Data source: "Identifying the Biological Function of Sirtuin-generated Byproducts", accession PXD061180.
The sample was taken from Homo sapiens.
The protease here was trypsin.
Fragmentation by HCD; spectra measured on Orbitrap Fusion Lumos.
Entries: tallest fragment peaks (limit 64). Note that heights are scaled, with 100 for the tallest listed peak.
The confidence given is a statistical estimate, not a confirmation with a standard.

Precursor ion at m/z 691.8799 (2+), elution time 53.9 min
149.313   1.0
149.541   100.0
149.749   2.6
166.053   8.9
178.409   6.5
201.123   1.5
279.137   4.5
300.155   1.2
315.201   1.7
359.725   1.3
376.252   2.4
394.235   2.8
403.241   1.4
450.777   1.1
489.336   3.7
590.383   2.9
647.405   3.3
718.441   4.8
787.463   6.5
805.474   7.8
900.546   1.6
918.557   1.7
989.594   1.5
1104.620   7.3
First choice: [TMTpro]-AITGASLADIM[Oxidation] (0.99)
Calculated mass: 1381.7448 Da; Precursor error: +0.4 ppm; Explained intensity: 33%; Backbone bonds with an ion: 10 of 10; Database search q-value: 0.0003; Protein: Large ribosomal subunit protein eL24 (RPL24, P83731); Organism: Homo sapiens; Order not shown by the fragments: none
Peak assignments:
149.313   1.0 unknown
149.541   100.0 unknown
149.749   2.6 unknown
166.053   8.9 y1
178.409   6.5 unknown
201.123   1.5 unknown
279.137   4.5 y2
300.155   1.2 LAD internal
315.201   1.7 unknown
359.725   1.3 unknown
376.252   2.4 b1
394.235   2.8 unknown
403.241   1.4 unknown
450.777   1.1 unknown
489.336   3.7 b2
590.383   2.9 b3
647.405   3.3 b4
718.441   4.8 b5
787.463   6.5 b6-H2O
805.474   7.8 b6
900.546   1.6 b7-H2O
918.557   1.7 b7
989.594   1.5 b8
1104.620   7.3 b9